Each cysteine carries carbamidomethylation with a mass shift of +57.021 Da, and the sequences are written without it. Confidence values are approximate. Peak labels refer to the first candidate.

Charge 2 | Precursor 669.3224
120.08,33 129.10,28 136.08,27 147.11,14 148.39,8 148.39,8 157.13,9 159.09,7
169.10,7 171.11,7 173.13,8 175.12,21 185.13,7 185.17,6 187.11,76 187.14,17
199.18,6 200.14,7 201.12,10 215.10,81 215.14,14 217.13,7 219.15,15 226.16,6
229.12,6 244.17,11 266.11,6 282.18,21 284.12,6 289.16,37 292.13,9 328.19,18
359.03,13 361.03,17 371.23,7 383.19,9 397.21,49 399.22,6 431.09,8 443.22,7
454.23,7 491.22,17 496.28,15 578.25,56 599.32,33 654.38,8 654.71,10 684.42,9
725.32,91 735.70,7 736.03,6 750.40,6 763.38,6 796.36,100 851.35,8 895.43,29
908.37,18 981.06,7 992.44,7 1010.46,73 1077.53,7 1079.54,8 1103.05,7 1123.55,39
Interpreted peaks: y1 = 175.12, y2 = 289.16, y4 = 491.22, y5 = 578.25, y6 = 725.32, y7 = 796.36, y8 = 895.43, y9 = 1010.46, y10 = 1123.55, b2 = 215.10, b3 = 328.19, b4 = 443.22, y9-H2O = 992.44, a2 = 187.11, internal VA = 171.11, internal LS[Formyl]-CO = 201.12, internal LS[Formyl] = 229.12, internal LS[Formyl]VA = 399.22, imm. F = 120.08
Suggested sequence: DVLS[Formyl]VAFSSDNR [0.90]
Elemental formula: C56H88N16O22; Explained intensity: 58%; Bonds covered: 9 of 11; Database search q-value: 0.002; Observed mass: 1336.630 Da

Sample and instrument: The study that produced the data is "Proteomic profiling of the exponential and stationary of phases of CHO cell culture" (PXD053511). The specimen is from Cricetulus griseus. Sample conditions: strain: CHO-K1GS (non-antibody producing); material: cell pellet; medium: CD FortiCHO with 4 mM L-glutamine; treatment: cycloheximide before harvest; dose: 100 µg/ml for 5 min; time: 96 h (exponential phase). Digestion protease: trypsin. The measurements used Orbitrap Eclipse as the mass spectrometer and HCD for fragmentation.